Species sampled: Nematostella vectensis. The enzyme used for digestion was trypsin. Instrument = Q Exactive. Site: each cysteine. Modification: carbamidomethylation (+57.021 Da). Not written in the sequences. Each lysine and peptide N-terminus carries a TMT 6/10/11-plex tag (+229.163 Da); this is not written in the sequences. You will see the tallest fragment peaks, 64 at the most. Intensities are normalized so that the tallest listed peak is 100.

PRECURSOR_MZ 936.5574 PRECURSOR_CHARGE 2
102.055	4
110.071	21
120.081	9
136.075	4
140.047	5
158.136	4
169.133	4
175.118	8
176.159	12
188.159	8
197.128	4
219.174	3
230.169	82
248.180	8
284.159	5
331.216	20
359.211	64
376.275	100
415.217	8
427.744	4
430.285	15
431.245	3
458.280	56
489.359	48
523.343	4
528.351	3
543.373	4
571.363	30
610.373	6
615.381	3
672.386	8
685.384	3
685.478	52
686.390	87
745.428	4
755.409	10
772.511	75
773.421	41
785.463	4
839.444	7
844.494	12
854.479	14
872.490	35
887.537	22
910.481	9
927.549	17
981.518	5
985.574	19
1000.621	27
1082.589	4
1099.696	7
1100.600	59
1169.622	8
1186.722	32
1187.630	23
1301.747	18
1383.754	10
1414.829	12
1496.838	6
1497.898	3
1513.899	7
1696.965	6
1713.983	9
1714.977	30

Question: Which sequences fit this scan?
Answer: EVIDSVLDSPVIK
Conf.: high, 99%
Competing matches: none found

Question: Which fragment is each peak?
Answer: y1 at 376.275, b4 at 686.390, cleaved tag at 230.169, y5 at 772.511, b1 at 359.211, b8 at 1100.600, b2 at 458.280, y4 at 685.478, y2 at 489.359, b5 at 773.421, b6 at 872.490, y9 at 1186.722, b3 at 571.363, y7 at 1000.621, b9 at 1187.630, y6 at 887.537, a1 at 331.216, b7 at 985.574, y10 at 1301.747, precursor-H2O(2+) at 927.549, a2 at 430.285, b6-H2O at 854.479, a6 at 844.494, y11 at 1414.829, b11 at 1383.754, b5-H2O at 755.409, int. VIDS at 415.217, b9-H2O at 1169.622, y12 at 1513.899, y8 at 1099.696, b12 at 1496.838, int. SPV at 284.159, a3 at 543.373, int. PV at 197.128, imm(E) at 102.055, int. PV-CO at 169.133, b8-H2O at 1082.589, a5 at 745.428

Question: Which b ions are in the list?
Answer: b1, b2, b3, b4, b5, b6, b7, b8, b9, b11 and b12.

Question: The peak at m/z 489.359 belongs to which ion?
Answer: The peak at m/z 489.359 is assigned to y2, which represents the last 2 residues (IK), charge 1+.

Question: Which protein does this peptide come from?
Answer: Sulfotransferase (NEMVEDRAFT_v1g209747, A7SBL0), residues 294 to 306.

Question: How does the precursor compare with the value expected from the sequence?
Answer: That is an error of -1.0 ppm, since the calculated m/z is 936.5583.